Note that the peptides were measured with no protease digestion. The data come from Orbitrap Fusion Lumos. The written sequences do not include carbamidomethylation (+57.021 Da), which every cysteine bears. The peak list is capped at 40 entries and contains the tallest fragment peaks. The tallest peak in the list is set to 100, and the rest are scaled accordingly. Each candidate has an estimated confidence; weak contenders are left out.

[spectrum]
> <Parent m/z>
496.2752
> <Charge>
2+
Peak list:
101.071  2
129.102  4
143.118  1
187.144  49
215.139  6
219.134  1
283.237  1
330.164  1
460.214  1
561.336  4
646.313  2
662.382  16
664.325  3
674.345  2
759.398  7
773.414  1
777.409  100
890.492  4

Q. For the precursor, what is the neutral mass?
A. First m/z − 1.00728, then × 2: 990.536 Da.

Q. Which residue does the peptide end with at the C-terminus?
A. Leucine or isoleucine, symbol L/I.

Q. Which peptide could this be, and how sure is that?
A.
1) TIDTSRVSL - very high, 99%

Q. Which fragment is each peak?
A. a2 = 187.144; b2 = 215.139; y2 = 219.134; b3 = 330.164; DTSR internal = 460.214; y5 = 561.336; y6 = 662.382; b6 = 674.345; y7-18 = 759.398; b7 = 773.414; y7 = 777.409; y8 = 890.492

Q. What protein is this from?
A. ADP-dependent glucokinase (ADPGK, Q9BRR6, Homo sapiens), residues 419 to 427.

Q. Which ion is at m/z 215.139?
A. Peak at m/z 215.139, assigned b2: the first 2 residues (TI), charge 1+.

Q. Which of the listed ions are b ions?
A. b2, b3, b6 and b7.

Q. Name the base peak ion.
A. m/z 777.409 is assigned as y7, that is, the last 7 residues (DTSRVSL), charge 1+.